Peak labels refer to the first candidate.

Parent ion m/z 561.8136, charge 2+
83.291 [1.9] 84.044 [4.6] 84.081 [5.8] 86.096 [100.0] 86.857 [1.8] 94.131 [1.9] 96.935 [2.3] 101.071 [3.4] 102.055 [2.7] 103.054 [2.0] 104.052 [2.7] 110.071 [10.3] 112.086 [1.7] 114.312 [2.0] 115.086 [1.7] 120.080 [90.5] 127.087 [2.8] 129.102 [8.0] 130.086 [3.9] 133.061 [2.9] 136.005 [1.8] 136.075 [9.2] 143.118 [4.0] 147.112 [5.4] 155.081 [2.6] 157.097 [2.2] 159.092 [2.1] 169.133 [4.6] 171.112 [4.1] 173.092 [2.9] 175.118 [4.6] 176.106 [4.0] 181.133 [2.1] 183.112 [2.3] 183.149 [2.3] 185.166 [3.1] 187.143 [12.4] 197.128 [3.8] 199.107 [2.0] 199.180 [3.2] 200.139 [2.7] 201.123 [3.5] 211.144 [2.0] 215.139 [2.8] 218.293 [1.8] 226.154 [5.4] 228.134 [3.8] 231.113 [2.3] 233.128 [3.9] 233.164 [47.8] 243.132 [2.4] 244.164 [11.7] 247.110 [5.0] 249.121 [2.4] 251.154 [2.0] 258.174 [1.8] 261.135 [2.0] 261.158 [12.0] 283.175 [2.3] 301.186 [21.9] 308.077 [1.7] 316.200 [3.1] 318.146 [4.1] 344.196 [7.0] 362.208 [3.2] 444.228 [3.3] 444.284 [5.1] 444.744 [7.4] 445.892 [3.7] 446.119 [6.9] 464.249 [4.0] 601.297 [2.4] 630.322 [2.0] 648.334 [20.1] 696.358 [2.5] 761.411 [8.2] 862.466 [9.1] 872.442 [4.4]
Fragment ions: 84.08 (imm. K-NH3) | 86.10 (imm. L/I) | 120.08 (imm. F) | 127.09 (internal GP-CO) | 129.10 (y1-H2O) | 130.09 (y1-NH3) | 136.08 (imm. Y) | 147.11 (y1) | 155.08 (internal GP) | 183.11 (internal IS-H2O) | 187.14 (internal TI-CO) | 197.13 (internal TI-H2O) | 201.12 (internal IS) | 215.14 (internal TI) | 226.15 (y2-H2O) | 231.11 (internal FT-H2O) | 233.16 (a2) | 244.16 (y2) | 249.12 (internal FT) | 261.16 (b2) | 283.18 (y3-H2O) | 301.19 (y3) | 318.15 (internal PYG) | 344.20 (b3-H2O) | 362.21 (b3) | 464.25 (y4) | 630.32 (y6-H2O) | 648.33 (y6) | 761.41 (y7) | 862.47 (y8)
First choice: LFTISPYGPK 99%
Modified residues: none
Chemical formula: C55H83N11O14
Calculated mass: 1121.6121 Da
Precursor mass error: +0.5 ppm
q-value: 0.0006
Residues whose order the peaks leave open: L1-F2, S5-P6

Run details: Peptides were generated by digestion with trypsin. How were the spectra acquired? On Q Exactive, using HCD.